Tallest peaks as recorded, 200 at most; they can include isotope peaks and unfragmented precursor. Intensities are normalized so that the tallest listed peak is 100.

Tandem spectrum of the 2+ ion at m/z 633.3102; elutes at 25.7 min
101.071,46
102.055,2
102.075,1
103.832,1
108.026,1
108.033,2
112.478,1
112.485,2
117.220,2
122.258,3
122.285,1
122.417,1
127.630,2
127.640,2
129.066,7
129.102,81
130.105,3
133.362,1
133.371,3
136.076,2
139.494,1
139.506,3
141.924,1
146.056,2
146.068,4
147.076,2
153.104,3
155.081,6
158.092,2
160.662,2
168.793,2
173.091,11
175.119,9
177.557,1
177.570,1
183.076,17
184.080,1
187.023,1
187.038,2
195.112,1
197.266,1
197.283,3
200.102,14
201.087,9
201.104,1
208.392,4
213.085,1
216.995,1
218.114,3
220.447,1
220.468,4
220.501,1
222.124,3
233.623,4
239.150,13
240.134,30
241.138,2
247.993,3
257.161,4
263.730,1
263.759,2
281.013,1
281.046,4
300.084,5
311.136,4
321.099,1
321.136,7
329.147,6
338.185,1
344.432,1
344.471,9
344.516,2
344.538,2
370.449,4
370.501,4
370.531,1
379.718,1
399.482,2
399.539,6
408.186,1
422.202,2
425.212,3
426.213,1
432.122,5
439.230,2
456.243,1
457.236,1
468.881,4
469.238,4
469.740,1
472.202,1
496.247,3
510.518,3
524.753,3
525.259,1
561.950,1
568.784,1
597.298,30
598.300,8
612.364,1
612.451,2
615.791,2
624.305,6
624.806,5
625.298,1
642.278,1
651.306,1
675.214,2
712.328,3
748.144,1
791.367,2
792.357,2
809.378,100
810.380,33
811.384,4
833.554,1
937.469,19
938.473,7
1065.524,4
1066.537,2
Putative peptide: EAQKPDTASYR, probability 99%
Mods: none
Monoisotopic mass: 1264.6048 Da
Precursor mass error: +0.8 ppm
Backbone bonds with an ion: 10 of 10
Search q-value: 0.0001
Protein: Phosphatidylserine decarboxylase proenzyme (psd, P0A8K3)
Location: 51-61
Observed mass: 1264.606 Da
Peak assignments:
175.119	y1
338.185	y2
425.212	y3
496.247	y4
597.298	y5
712.328	y6
809.378	y7
937.469	y8
469.238	y8++
1065.524	y9
568.784	y10++
201.087	b2
329.147	b3
457.236	b4
158.092	y1-NH3
408.186	y3-NH3
791.367	y7-H2O
792.357	y7-NH3
524.753	y9-NH3++
183.076	b2-H2O
311.136	b3-H2O
439.230	b4-H2O
651.306	b6-H2O
102.055	a1
173.091	a2
624.305	precursor-H2O++
200.102	int(AQ)
213.085	int(PD)
257.161	int(QK)
472.202	int(PDTAS)
101.071	imm Q
136.076	imm Y
102.075	imm Q M+1
184.080	b2-H2O M+1
201.104	int(AQ) M+1
426.213	y3 M+1
469.740	y8++ M+1
525.259	y9-NH3++ M+1
598.300	y5 M+1
624.806	precursor-H2O++ M+1
810.380	y7 M+1
811.384	y7 M+2
938.473	y8 M+1

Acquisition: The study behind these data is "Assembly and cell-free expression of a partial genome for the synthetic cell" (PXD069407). A multicistronic plasmid carrying several genes relevant to a synthetic cell, forming a partial minimal genome, was expressed in the recombinant PURE cell-free system. Recorded for this sample: material: cell-free expression reaction (PURE system); time: 16 h at 37 °C; extract: tryptic digest. Proteins were digested with trypsin. The data come from Q Exactive.